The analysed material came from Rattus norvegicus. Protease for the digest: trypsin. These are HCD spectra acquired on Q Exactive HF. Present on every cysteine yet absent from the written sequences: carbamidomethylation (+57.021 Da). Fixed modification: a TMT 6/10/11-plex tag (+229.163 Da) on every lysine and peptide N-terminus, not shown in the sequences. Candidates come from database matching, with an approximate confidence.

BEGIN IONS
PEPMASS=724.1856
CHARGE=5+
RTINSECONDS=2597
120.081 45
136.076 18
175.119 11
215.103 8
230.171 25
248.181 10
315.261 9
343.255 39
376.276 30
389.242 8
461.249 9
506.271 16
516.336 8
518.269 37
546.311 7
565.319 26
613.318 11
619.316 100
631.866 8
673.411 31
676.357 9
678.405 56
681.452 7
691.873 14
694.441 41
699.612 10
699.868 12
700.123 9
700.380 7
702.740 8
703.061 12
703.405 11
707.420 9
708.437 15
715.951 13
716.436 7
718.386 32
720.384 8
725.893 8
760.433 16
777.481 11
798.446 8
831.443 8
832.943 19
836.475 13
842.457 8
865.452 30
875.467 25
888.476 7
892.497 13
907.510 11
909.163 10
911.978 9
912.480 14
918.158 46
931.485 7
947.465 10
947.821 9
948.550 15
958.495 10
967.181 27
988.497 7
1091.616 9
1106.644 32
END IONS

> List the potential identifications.
YTALVDAEEKEDVKNCAQFVTGSQAR, very strong, 99%

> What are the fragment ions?
619.316 y6, 678.405 b4, 918.158 b18^3, 120.081 imm F, 518.269 y5, 718.386 y7, 865.452 y8, 967.181 b19^3, 565.319 b3, 875.467 b17^3, 230.171 tag ion, 136.076 imm Y, 760.433 b14^3, 912.480 b12^2 13C, 892.497 b6, 777.481 b5, 175.119 y1, 911.978 b12^2, 461.249 y4, 798.446 b15^3, 215.103 int VD, 842.457 y18^3, 700.380 y7-18

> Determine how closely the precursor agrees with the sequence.
The theoretical m/z is 724.1835, which gives an error of +2.9 ppm.